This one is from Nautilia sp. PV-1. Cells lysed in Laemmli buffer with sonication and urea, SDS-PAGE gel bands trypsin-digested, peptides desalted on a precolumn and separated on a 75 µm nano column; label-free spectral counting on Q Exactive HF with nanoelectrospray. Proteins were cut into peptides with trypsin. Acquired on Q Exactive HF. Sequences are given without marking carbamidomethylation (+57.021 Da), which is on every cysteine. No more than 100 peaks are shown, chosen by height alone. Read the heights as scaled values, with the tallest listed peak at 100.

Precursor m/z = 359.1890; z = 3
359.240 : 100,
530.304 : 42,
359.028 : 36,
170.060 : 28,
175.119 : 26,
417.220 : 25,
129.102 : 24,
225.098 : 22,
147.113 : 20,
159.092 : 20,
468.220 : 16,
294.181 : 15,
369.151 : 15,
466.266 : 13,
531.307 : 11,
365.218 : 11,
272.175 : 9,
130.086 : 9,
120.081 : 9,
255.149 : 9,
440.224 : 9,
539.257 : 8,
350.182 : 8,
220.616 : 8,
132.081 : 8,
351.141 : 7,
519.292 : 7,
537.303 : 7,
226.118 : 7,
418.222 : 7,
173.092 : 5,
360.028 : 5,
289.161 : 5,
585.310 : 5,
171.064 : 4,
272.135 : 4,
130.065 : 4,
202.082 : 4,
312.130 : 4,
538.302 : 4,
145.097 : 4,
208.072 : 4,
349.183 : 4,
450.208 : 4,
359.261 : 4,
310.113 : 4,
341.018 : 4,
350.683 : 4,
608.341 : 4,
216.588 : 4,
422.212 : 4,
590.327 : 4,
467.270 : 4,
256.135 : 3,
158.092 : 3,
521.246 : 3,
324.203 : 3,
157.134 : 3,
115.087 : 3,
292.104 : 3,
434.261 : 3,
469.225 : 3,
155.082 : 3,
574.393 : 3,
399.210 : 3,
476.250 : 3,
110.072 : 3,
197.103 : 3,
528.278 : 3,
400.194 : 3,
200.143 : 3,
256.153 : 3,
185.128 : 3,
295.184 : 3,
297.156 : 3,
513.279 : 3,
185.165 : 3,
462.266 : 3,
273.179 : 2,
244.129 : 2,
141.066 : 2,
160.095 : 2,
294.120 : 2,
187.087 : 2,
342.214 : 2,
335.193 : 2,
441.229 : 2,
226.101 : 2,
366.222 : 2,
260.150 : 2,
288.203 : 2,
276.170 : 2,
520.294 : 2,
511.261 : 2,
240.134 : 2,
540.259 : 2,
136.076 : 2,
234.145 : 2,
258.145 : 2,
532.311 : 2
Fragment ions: y(1) 147.113, y(2) 294.181, y(3) 365.218, y(4) 466.266, y(5) 537.303, y(6) 608.341, b(2) 225.098, b(3) 312.130, b(4) 369.151, b(5) 468.220, b(6) 539.257, y(1)-H2O 129.102, y(1)-NH3 130.086, y(2)-H2O 276.170, y(5)-H2O 519.292, y(5)-H2O 2+ 260.150, y(6)-H2O 590.327, b(3)-H2O 294.120, b(4)-H2O 351.141, b(5)-H2O 450.208, b(6)-H2O 521.246, a(2) 197.103, a(5) 440.224, a(6) 511.261, int SGV-H2O 226.118, int SGV 244.129, H immonium 110.072, F immonium 120.081, b(2) M+1 226.101, y(2) M+1 295.184, y(3) M+1 366.222, a(5) M+1 441.229, y(4) M+1 467.270, b(5) M+1 469.225, y(5)-H2O M+1 520.294, y(5) M+1 538.302, b(6) M+1 540.259
Putative peptide: SHSGVAATAFK (confident, 99%)
Modified residues: none; Formula: C47H74N14O15; Backbone bonds with an ion: 9 of 10; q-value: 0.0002; Protein: Aspartokinase (NAMH_1214, B9LAF0); Residues: 349-359; Measured neutral mass: 1074.545 Da; Order not fixed by the main ion series: S1-H2